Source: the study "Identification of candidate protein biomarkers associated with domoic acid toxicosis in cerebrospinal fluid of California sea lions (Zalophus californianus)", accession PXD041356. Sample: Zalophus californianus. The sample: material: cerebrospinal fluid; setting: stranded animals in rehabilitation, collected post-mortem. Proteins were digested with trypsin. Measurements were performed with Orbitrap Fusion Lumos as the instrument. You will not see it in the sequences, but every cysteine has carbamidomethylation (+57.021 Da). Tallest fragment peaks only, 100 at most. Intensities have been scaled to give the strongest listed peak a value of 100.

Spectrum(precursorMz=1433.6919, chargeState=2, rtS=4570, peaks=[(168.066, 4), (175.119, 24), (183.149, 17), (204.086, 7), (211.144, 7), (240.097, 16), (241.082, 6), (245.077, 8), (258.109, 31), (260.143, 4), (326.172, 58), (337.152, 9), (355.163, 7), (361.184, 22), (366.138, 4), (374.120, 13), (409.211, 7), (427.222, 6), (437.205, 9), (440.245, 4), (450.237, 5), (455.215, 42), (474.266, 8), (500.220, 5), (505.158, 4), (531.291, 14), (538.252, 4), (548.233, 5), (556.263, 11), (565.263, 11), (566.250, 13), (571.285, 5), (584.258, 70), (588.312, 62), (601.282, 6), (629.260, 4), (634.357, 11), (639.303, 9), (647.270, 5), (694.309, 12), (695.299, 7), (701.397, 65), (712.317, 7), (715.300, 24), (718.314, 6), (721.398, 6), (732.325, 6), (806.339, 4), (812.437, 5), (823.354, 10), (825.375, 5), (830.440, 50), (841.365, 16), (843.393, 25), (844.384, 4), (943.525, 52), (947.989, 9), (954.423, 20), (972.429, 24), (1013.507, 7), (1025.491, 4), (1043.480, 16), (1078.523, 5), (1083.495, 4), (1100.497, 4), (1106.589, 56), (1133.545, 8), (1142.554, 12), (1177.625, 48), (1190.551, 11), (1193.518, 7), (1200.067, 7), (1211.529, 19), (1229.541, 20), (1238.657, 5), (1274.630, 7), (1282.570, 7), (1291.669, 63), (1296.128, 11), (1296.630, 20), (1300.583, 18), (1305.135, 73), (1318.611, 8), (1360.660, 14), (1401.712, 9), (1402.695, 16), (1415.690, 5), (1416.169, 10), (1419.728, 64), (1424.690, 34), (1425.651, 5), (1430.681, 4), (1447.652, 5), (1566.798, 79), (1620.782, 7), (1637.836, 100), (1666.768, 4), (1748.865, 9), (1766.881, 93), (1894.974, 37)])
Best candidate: EQPLDEEMKEAFQNAYLELGGLGER - high, 99%
Modified residues: none | Elemental formula: C124H192N32O44S | Precursor error: +7.0 ppm | Source protein: Sodium/potassium-transporting ATPase subunit alpha (ATP1A3, A0A6J2F5I4) | Location: 531-555 | Residues whose order the peaks leave open: E1-Q2, G23-E24
Peak identities: 1637.836 y15+; 1766.881 y16+; 1566.798 y14+; 1305.135 y23++; 584.258 int(PLDEE); 701.397 y7+; 1419.728 y13+; 1291.669 y12+; 588.312 y6+; 326.172 int(PLD); 1106.589 y10+; 943.525 y9+; 830.440 y8+; 1177.625 y11+; 455.215 int(PLDE); 1894.974 y17+; 1424.690 precursor-H2O++; 258.109 b2+; 175.119 y1+; 715.300 int(PLDEEM); 361.184 y3+; 1229.541 b10+; 1296.630 y23-NH3++; 1211.529 b10-H2O+; 1300.583 b11+; 183.149 int(PL-CO); 1402.695 y13-NH3+; 240.097 b2-H2O+; 841.365 b7+; 1360.660 y24-NH3++; 531.291 y5+; 374.120 int(DEE); 566.250 b5-NH3+; 694.309 b6-H2O+; 1142.554 y20++; 1296.128 y23-H2O++; 565.263 b5-H2O+; 823.354 b7-H2O+; 1748.865 y16-H2O+; 1401.712 y13-H2O+; 947.989 y17++; 337.152 b3-H2O+; 474.266 y4+; 1133.545 y20-H2O++; 245.077 int(DE); 1013.507 y18++; 1200.067 y21++; 355.163 b3+; 211.144 int(PL); 712.317 b6+; 1282.570 b11-H2O+; 241.082 b2-NH3+; 812.437 y8-H2O+; 450.237 b4-H2O+; 571.285 y6-NH3+; 1447.652 b12+; 260.143 int(MK); 1100.497 b9+; 1083.495 b18++